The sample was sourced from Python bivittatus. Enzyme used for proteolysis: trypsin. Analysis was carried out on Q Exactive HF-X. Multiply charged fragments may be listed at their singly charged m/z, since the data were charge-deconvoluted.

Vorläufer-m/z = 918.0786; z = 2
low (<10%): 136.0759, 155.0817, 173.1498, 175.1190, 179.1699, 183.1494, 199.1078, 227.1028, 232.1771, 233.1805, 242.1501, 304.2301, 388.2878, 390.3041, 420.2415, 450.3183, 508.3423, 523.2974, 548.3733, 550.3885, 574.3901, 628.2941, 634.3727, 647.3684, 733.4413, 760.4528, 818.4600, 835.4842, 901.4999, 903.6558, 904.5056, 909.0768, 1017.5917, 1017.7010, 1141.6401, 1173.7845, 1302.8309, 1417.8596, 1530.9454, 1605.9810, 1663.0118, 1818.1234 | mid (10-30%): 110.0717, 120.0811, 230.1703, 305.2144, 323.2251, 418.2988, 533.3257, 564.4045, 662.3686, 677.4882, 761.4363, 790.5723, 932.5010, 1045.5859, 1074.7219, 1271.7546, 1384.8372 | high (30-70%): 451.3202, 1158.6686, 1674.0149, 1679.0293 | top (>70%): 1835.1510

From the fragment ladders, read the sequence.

In neutral form, the 2+ precursor at m/z 918.0786 has a mass of 1834.143 Da.

y series, read from the C-terminus, starting from water plus a proton (19.018):
y1 451.3202: +432.3024 = K(+304.21)
y2 564.4045: +113.0843 = L/I
y3 677.4882: +113.0837 = L/I
y4 790.5723: +113.0841 = L/I
y5 903.6558: +113.0835 = L/I
y6 1017.7010: +114.0452 = N
y7 1074.7219: +57.0209 = G
y8 1173.7845: +99.0626 = V
y9 1302.8309: +129.0464 = E
y10 1417.8596: +115.0287 = D
Interval from the last y ion to the full peptide (MH+): 417.29 = L/I with the terminal +304.21

b-ion series, N-terminus onward, starting at 1.007 (a proton):
b1 418.2988: +417.2915 = L/I with the terminal +304.21
b2 533.3257: +115.0269 = D
b3 662.3686: +129.0429 = E
b4 761.4363: +99.0677 = V
b5 818.4600: +57.0237 = G
b6 932.5010: +114.0410 = N
b7 1045.5859: +113.0849 = L/I
b8 1158.6686: +113.0827 = L/I
b9 1271.7546: +113.0860 = L/I
b10 1384.8372: +113.0826 = L/I
Step from the last b ion to MH+ less water: 432.30 = K(+304.21)

With a calculated mass of 1834.142 Da, (tmtpro)-IDEVGNLLLLK(tmtpro) is the matched peptide. Note that the steps do not separate L from I.

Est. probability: 99%
Peak labels: 305.2144 (whole tag), 390.3041 (a1+), 418.2988 (b1+), 451.3202 (y1+), 533.3257 (b2+), 564.4045 (y2+), 634.3727 (a3+), 662.3686 (b3+), 677.4882 (y3+), 733.4413 (a4+), 761.4363 (b4+), 790.5723 (y4+), 818.4600 (b5+), 903.6558 (y5+), 904.5056 (a6+), 909.0768 (precursor-H2O++), 932.5010 (b6+), 1017.5917 (a7+), 1017.7010 (y6+), 1045.5859 (b7+), 1074.7219 (y7+), 1141.6401 (b8-NH3+), 1158.6686 (b8+), 1173.7845 (y8+), 1271.7546 (b9+), 1302.8309 (y9+), 1384.8372 (b10+), 1417.8596 (y10+), 1835.1510 (precursor+)